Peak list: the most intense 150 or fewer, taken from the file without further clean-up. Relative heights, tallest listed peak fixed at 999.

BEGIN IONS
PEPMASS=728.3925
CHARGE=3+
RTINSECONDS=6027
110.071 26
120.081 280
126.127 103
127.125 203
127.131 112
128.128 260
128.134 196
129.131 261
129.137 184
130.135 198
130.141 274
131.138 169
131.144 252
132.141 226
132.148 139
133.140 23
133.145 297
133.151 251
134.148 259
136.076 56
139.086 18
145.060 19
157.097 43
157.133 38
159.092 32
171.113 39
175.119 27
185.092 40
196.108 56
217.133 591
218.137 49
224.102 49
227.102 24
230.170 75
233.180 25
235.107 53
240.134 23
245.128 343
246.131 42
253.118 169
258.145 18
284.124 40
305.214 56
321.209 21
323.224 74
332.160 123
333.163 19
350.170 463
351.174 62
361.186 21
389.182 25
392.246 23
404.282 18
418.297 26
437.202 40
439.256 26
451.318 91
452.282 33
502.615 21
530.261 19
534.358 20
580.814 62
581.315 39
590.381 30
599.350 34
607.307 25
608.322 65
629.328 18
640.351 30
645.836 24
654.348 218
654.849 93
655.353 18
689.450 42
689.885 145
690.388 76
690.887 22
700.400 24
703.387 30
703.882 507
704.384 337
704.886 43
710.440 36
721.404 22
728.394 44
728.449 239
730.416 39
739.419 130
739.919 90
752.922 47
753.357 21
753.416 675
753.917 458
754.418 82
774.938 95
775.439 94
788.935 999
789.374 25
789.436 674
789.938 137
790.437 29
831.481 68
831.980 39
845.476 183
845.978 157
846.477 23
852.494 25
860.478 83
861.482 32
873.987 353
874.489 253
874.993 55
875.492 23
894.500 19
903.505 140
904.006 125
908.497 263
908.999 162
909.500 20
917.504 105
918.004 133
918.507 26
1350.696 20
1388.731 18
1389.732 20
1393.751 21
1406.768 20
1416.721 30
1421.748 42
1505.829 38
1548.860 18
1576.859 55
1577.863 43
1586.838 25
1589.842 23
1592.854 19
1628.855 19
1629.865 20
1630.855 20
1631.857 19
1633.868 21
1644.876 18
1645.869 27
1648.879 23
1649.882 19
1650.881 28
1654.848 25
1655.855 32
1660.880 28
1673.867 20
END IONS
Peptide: (+304.21)-SSELRPGEFVVAIGSPFS (0.99)
Calculated mass: 2182.1595 Da
Mass error: -1.7 ppm
Bond coverage: 13 of 17
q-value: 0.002
Protein: Serine protease HTRA1 (HTRA1, Q92743)
Location: 270-287
Taxon: Homo sapiens
Stretches of unproven order: S2-E3, P6-E8, F17-S18
Peak annotations:
120.081	immonium F
126.127	reporter ion
127.125	reporter ion
127.131	reporter ion
128.128	reporter ion
128.134	reporter ion
129.131	reporter ion
129.137	reporter ion
130.135	reporter ion
130.141	reporter ion
131.138	reporter ion
131.144	reporter ion
132.141	reporter ion
132.148	reporter ion
133.140	reporter ion
133.145	reporter ion
133.151	reporter ion
134.148	reporter ion
145.060	internal-GS
157.097	internal-SP-CO
171.113	internal-VA
185.092	internal-SP
217.133	internal-PF-CO
218.137	internal-PF-CO 13C
235.107	y2-H2O+
240.134	internal-IGS-H2O
245.128	internal-PF
246.131	internal-PF 13C
253.118	y2+
258.145	internal-IGS
284.124	internal-PGE
305.214	cleaved tag
332.160	y3-H2O+
333.163	y3-H2O+ 13C
350.170	y3+
351.174	y3+ 13C
389.182	internal-GSPF
392.246	b1+
437.202	y4+
439.256	b5++
530.261	internal-PGEFV
580.814	b8++
581.315	b8++ 13C
607.307	y6+
608.322	b3+
629.328	internal-PGEFVV
645.836	b9-NH3++
654.348	b9++
654.849	b9++ 13C
655.353	b9++ 13C2
703.387	b4-H2O+
703.882	b10++
704.384	b10++ 13C
704.886	b10++ 13C2
721.404	b4+
728.394	precursor+++
753.416	b11++
753.917	b11++ 13C
754.418	b11++ 13C2
788.935	b12++
789.436	b12++ 13C
789.938	b12++ 13C2
790.437	b12++ 13C3
845.476	b13++
845.978	b13++ 13C
846.477	b13++ 13C2
860.478	b5-NH3+
861.482	b5-NH3+ 13C
873.987	b14++
874.489	b14++ 13C
874.993	b14++ 13C2
875.492	b14++ 13C3
908.497	b15-H2O++
908.999	b15-H2O++ 13C
909.500	b15-H2O++ 13C2
917.504	b15++
918.004	b15++ 13C
918.507	b15++ 13C2
1389.732	b10-NH3+
1406.768	b10+
1505.829	b11+
1548.860	a12+
1576.859	b12+
1577.863	b12+ 13C

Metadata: The sample material stems from Homo sapiens. Proteolysis was carried out with trypsin. How were the spectra acquired? On Orbitrap Exploris 480, using HCD.